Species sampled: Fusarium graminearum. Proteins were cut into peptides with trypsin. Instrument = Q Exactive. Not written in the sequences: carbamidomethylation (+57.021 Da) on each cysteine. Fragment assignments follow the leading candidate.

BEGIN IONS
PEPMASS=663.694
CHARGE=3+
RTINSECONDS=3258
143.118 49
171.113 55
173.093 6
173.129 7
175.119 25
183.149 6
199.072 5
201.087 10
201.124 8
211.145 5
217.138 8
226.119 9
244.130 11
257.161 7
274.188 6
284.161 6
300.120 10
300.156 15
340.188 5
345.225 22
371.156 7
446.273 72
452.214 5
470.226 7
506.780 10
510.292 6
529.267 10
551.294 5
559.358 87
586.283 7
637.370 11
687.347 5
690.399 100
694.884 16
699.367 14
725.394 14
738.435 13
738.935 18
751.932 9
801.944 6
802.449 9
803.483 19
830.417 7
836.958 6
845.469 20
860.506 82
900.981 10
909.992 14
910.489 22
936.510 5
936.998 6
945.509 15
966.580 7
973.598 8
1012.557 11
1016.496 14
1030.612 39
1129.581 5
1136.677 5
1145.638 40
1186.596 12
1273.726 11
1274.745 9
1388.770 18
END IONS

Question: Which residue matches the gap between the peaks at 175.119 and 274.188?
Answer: The difference is 99.069, which corresponds to valine (V), residue mass 99.068.

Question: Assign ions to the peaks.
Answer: y(1) +R at 175.119 | y(2) +V at 274.188 | y(3) +A at 345.225 | y(4) +T at 446.273 | y(5) +L at 559.358 | y(6) +M at 690.399 | y(7) +L at 803.483 | y(8) +G at 860.506 | y(9) +L at 973.598 | y(10) +G at 1030.612 | y(11) +D at 1145.638 | y(12) +K at 1273.726 | y(12)++ at 637.370 | y(13) +D at 1388.770 | y(13)++ at 694.884 | y(15)++ +TI at 801.944 | y(16)++ +S at 845.469 | y(17)++ +E at 909.992 | y(18)++ +A at 945.509 | b(2) +VA at 171.113 | b(3) +E at 300.156 | b(10) at 1016.496 | b(11) +L at 1129.581 | b(12) +G at 1186.596 | y(2)-NH3 at 257.161 | y(16)-NH3++ at 836.958 | y(17)-H2O++ at 900.981 | y(18)-NH3++ at 936.998 | b(5)-H2O at 470.226 | a(2) at 143.118 | TA internal at 173.093 | AE internal at 201.087 | DK internal at 244.130 | y(15)++ M+1 at 802.449 | y(17)++ M+1 at 910.489

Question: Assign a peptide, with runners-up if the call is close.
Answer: VAESTIDKDGLGLMLTAVR
Probability correct: 0.99

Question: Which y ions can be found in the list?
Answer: y1, y2, y3, y4, y5, y6, y7, y8, y9, y10, y11, y12, y13, y15, y16, y17 and y18.

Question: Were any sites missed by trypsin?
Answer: 1 left uncut: after K8.